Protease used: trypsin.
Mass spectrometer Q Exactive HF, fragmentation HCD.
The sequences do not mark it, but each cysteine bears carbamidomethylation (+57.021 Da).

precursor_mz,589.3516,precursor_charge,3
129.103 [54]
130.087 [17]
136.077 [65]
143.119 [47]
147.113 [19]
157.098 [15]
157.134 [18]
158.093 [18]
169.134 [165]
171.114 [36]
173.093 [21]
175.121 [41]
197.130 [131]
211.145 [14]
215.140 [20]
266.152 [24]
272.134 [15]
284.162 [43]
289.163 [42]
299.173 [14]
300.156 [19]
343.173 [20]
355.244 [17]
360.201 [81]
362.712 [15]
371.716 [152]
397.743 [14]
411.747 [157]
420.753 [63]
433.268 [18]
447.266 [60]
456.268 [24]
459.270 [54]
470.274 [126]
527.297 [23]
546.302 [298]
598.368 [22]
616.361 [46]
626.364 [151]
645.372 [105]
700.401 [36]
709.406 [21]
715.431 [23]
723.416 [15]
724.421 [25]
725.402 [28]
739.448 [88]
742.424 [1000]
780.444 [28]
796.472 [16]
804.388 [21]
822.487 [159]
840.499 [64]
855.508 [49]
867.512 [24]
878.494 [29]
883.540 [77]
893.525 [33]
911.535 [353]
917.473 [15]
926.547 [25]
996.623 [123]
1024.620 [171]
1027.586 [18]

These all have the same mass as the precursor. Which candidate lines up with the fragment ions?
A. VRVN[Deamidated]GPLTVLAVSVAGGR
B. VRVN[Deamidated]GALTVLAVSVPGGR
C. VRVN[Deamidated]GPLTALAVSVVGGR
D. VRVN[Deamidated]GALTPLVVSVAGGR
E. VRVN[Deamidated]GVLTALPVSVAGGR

Final answer: E, VRVN[Deamidated]GVLTALPVSVAGGR. The b and y ions that match come to 11 for A, 13 for B, 7 for C, 11 for D and 22 for E.

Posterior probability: 98%
Peak annotations: internal GV-CO 129.103, internal VA-CO 143.119, internal GV 157.098, y1-NH3+ 158.093, internal PV-CO 169.134, internal VA 171.114, internal TA 173.093, y1+ 175.121, internal PV 197.130, internal LP 211.145, internal LT 215.140, internal PVS-H2O 266.152, y3-NH3+ 272.134, internal PVS 284.162, y3+ 289.163, y4-NH3+ 343.173, b3+ 355.244, y4+ 360.201, y8-H2O++ 362.712, y8++ 371.716, b8-H2O++ 411.747, b8++ 420.753, b9-H2O++ 447.266, b9++ 456.268, y5+ 459.270, b4+ 470.274, b5+ 527.297, y6+ 546.302, a6+ 598.368, b6+ 626.364, y7+ 645.372, y8-H2O+ 724.421, y8-NH3+ 725.402, b7+ 739.448, y8+ 742.424, b17++ 796.472, b8-H2O+ 822.487, b8+ 840.499, y9+ 855.508, a9+ 883.540, b9-H2O+ 893.525, b9+ 911.535, y10+ 926.547, a10+ 996.623, b10+ 1024.620, y11+ 1027.586